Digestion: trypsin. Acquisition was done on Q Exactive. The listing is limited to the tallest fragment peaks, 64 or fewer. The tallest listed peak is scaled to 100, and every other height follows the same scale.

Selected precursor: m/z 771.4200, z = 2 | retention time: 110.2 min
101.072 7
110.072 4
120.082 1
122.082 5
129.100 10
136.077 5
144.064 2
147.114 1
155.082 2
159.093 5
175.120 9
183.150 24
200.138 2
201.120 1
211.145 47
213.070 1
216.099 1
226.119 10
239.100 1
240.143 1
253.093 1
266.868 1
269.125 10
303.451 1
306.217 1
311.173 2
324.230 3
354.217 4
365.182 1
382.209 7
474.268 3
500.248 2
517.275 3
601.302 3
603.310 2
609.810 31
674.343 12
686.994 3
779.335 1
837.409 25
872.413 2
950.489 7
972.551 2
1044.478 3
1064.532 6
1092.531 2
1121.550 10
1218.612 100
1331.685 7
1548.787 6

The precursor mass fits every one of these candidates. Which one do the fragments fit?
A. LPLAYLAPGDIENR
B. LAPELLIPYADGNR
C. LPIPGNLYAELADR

Candidate C. How many b and y ions does each candidate match? 6 for A, 1 for B and 13 for C.

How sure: 0.99
Peak annotations:
136.077	immonium Y
155.082	internal PG
175.120	y1
183.150	a2
211.145	b2
269.125	internal PGN
306.217	b3-H2O
324.230	b3
382.209	internal IPGN
474.268	y4
601.302	y11-NH3²⁺
603.310	y5
609.810	y11²⁺
674.343	y6
837.409	y7
950.489	y8
1064.532	y9
1121.550	y10
1218.612	y11
1331.685	y12